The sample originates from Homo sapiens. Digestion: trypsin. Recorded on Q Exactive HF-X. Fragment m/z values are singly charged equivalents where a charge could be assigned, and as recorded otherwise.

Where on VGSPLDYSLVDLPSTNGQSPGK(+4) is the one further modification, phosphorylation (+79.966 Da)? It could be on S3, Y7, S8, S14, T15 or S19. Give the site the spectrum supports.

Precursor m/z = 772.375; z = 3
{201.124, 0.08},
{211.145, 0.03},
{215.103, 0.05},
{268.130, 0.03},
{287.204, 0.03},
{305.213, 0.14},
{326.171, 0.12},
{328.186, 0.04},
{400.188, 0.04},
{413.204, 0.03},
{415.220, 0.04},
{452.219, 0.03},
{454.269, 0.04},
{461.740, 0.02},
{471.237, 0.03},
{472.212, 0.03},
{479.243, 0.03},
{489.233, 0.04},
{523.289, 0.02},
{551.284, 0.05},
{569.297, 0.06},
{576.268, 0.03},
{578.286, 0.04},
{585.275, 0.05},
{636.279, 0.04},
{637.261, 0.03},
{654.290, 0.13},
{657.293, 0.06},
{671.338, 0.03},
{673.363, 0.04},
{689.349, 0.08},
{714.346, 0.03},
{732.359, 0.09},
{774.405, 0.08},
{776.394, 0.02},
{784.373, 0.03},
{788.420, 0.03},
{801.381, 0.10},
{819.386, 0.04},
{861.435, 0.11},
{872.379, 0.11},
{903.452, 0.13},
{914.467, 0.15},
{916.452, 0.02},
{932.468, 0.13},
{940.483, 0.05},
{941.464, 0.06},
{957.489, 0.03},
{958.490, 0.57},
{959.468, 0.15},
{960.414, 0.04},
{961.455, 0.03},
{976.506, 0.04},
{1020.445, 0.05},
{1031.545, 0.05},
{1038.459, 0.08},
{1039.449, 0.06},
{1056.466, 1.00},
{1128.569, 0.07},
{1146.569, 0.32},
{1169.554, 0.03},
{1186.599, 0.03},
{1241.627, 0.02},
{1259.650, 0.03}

Site: S19. Peptide: VGSPLDYSLVDLPSTNGQS(ph)PGK(+4). The modification must be on S19, not on T15, to fit y4 at 472.212 and y6 at 657.293. When tested against y4 at 472.212, y6 at 657.293 and y8 at 872.379, the placement at S19 holds and the placement at S14 does not. Checked against b9 at 932.468, y10 at 1056.466 and b11 at 1146.569: S19 fits, no fit for S8.

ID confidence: 0.99
What each peak is: 201.124 [internal SL], 211.145 [internal PL], 215.103 [internal VD], 287.204 [y3-H2O], 305.213 [y3], 326.171 [internal PLD], 328.186 [internal LVD], 413.204 [internal SPLD], 415.220 [internal SLVD], 454.269 [b5], 472.212 [y4], 489.233 [internal PLDY], 551.284 [b6-H2O], 569.297 [b6], 576.268 [y11-H2O++], 585.275 [y11++], 657.293 [y6], 673.363 [y7-H3PO4], 689.349 [internal PLDYSL], 714.346 [b7-H2O], 732.359 [b7], 774.405 [y8-H3PO4], 801.381 [b8-H2O], 819.386 [b8], 861.435 [y9-H3PO4], 872.379 [y8], 914.467 [b9-H2O], 932.468 [b9], 958.490 [y10-H3PO4], 1031.545 [b10], 1038.459 [y10-H2O], 1039.449 [y10-NH3], 1056.466 [y10], 1128.569 [b11-H2O], 1146.569 [b11], 1169.554 [y11], 1186.599 [y12-H3PO4], 1241.627 [b12-H2O], 1259.650 [b12]